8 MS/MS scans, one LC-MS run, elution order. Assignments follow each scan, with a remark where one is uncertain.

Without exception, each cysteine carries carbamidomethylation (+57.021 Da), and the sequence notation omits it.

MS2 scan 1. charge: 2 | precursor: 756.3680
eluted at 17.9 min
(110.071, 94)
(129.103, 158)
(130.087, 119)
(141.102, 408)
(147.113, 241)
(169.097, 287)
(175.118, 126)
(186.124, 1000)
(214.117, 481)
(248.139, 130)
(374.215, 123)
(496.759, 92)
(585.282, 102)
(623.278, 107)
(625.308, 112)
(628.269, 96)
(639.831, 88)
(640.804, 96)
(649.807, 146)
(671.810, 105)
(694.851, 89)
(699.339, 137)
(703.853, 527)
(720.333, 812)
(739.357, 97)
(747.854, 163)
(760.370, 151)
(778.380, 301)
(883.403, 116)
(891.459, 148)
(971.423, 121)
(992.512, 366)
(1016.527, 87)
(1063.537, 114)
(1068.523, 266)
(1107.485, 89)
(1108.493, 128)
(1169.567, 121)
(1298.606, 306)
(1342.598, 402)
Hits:
1) NVETGKDYDETLK (0.90)
Calculated mass: 1510.7151 Da | Protein: Prolyl endopeptidase (PSYICH_LOCUS4274, A0A9P0CJ77) | Neutral mass: 1510.721 Da | Residues the ladder does not order: G5-K6, D7-L12
Annotation:
| m/z | ion |
|---|---|
| 147.11 | y1 |
| 883.40 | y7 |
| 1068.52 | y9 |
| 1169.57 | y10 |
| 585.28 | y10^2 |
| 1298.61 | y11 |
| 649.81 | y11^2 |
| 699.34 | y12^2 |
| 214.12 | b2 |
| 129.10 | y1-H2O |
| 130.09 | y1-NH3 |
| 640.80 | y11-H2O^2 |
| 186.12 | a2 |
| 747.85 | parent-NH3^2 |

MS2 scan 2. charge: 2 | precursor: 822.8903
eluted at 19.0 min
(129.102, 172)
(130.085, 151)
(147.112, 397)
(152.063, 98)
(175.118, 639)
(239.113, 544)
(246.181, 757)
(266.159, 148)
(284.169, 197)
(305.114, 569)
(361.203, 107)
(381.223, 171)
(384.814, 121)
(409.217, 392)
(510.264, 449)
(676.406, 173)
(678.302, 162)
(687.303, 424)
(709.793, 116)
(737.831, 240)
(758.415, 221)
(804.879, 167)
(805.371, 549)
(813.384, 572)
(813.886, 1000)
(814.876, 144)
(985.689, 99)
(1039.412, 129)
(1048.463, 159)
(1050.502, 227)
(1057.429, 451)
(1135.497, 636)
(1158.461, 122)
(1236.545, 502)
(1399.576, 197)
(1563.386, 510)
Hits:
1) GLTHTSSDEELNDVK (0.99)
Calculated mass: 1643.7639 Da | Protein: palmitoyl-protein hydrolase (PSYICH_LOCUS15624, A0A9P0DER5) | Neutral mass: 1643.766 Da | Residues the ladder does not order: G1-L2, S7-E10, L11-N12
Annotation:
| m/z | ion |
|---|---|
| 147.11 | y1 |
| 246.18 | y2 |
| 361.20 | y3 |
| 1048.46 | y9 |
| 1135.50 | y10 |
| 1236.55 | y11 |
| 687.30 | y12^2 |
| 737.83 | y13^2 |
| 409.22 | b4 |
| 510.26 | b5 |
| 1057.43 | b10 |
| 1399.58 | b13 |
| 129.10 | y1-H2O |
| 130.09 | y1-NH3 |
| 678.30 | y12-H2O^2 |
| 1039.41 | b10-H2O |
| 381.22 | a4 |
| 813.89 | parent-H2O^2 |
| 239.11 | TH internal |

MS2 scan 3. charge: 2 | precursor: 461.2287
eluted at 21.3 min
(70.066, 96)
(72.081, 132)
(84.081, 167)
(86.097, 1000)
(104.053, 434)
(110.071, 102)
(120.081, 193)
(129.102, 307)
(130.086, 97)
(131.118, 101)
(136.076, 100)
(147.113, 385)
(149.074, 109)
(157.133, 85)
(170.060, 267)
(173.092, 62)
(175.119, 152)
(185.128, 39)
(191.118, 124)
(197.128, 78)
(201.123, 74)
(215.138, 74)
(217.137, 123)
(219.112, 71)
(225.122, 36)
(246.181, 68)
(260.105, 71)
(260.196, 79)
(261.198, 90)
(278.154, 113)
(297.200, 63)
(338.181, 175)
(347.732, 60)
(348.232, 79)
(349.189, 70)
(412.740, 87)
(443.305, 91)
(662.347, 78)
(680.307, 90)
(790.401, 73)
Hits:
1) MQECLLK (0.30)
2) LQECLMK (0.25)
Neutral mass: 920.443 Da
Annotation, taking the likeliest candidate:
| m/z | ion |
|---|---|
| 147.11 | y1 |
| 260.20 | y2 |
| 662.35 | y5 |
| 790.40 | y6 |
| 260.11 | b2 |
| 129.10 | y1-H2O |
| 130.09 | y1-NH3 |
| 84.08 | imm(K-NH3) |
| 86.10 | imm(L/I) |
| 104.05 | imm(M) |

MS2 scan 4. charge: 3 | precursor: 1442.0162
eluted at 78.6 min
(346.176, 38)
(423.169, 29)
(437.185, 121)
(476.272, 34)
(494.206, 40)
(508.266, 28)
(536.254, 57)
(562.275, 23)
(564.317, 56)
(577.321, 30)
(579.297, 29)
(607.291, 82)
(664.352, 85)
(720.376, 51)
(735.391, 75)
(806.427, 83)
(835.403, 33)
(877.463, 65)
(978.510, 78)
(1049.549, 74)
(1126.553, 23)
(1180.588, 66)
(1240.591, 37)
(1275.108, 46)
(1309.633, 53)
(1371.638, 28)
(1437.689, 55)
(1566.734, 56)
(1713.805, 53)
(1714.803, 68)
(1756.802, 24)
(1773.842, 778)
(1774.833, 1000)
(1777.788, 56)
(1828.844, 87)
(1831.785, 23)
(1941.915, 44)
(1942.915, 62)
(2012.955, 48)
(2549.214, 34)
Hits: no confident match
Neutral mass: 4323.027 Da

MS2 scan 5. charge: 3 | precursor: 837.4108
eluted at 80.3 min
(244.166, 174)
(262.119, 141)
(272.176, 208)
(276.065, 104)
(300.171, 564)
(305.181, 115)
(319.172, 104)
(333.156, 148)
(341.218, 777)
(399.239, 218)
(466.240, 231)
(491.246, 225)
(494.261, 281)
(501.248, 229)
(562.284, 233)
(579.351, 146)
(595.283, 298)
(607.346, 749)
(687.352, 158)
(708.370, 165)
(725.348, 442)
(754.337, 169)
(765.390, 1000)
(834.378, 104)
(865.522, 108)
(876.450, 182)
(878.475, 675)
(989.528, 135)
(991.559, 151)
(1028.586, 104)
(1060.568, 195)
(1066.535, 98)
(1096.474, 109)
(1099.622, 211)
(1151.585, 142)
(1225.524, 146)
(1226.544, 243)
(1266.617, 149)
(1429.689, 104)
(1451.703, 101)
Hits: no confident match
Neutral mass: 2509.211 Da
A peptide near this m/z would explain some peaks: LPPDALPGDLAGQDCILGLEFSGR, 3+, precursor 837.76. Ions: y3 319.17, y4 466.24, b5 494.26, y5 595.28, b6 607.35, y6 708.37, y7 765.39, b9 876.45, y8 878.48, b10 989.53, y9 991.56, b11 1060.57, y10 1151.59, y11 1266.62, y13 1451.70

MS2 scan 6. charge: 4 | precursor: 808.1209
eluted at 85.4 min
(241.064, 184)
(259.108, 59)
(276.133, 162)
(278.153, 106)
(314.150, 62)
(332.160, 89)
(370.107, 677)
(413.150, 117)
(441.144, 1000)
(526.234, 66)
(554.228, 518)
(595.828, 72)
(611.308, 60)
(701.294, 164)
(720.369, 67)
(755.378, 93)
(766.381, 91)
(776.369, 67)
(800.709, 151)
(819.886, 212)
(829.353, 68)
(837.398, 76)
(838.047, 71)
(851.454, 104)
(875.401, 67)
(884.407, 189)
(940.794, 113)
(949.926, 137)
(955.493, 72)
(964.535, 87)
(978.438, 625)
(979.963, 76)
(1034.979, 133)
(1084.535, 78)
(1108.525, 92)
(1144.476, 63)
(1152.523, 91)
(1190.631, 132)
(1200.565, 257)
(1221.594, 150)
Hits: unknown
Neutral mass: 3228.454 Da

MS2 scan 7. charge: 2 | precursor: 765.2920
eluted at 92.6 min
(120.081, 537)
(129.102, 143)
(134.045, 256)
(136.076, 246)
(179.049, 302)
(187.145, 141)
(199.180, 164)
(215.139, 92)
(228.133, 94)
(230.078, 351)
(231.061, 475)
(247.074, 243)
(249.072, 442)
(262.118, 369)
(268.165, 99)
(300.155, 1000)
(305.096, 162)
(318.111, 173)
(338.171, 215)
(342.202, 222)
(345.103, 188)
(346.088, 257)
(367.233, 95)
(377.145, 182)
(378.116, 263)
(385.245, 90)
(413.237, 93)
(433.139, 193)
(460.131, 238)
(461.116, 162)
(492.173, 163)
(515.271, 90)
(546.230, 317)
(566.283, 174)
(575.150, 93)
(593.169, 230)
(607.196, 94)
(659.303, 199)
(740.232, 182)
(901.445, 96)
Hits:
1) ADLIDMMFNDDDD (0.98)
Calculated mass: 1528.5698 Da | Protein: Thioredoxin domain-containing protein 17 (PSYICH_LOCUS2446, A0A9P0G9C1) | Neutral mass: 1528.569 Da | Residues the ladder does not order: A1-L3, D5-M6, N9-D11
Annotation:
| m/z | ion |
|---|---|
| 134.05 | y1 |
| 249.07 | y2 |
| 593.17 | y5 |
| 740.23 | y6 |
| 300.16 | b3 |
| 413.24 | b4 |
| 659.30 | b6 |
| 231.06 | y2-H2O |
| 346.09 | y3-H2O |
| 461.12 | y4-H2O |
| 575.15 | y5-H2O |
| 385.25 | a4 |
| 230.08 | ND internal |
| 247.07 | DM internal |
| 262.12 | FN internal |
| 342.20 | DLI internal |
| 345.10 | NDD internal |
| 377.15 | FND internal |
| 378.12 | DMM internal |
| 460.13 | NDDD internal |
| 492.17 | FNDD internal |
| 120.08 | imm(F) |

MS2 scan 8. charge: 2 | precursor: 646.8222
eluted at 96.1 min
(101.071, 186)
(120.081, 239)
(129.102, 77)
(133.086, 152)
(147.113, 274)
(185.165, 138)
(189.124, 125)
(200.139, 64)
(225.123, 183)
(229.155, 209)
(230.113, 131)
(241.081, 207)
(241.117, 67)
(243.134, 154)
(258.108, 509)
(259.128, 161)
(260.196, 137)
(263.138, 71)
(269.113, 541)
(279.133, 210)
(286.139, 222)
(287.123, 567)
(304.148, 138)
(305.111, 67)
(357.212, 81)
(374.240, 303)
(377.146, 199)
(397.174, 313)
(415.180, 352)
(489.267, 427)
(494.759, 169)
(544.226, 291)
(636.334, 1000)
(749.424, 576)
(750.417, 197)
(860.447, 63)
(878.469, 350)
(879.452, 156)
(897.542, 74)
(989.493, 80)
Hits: no reliable match
Neutral mass: 1291.630 Da

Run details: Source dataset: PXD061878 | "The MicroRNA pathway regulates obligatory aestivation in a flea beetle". Source species: Psylliodes chrysocephalus. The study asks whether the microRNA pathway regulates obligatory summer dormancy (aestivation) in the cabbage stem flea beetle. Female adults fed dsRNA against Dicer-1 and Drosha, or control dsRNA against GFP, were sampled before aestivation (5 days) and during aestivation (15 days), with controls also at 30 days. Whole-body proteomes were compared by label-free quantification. Conditions of this sample: material: whole body, adult females (pool of 4). Enzymatic digestion was performed using trypsin. Fragmentation was carried out by HCD, with Q Exactive as the instrument.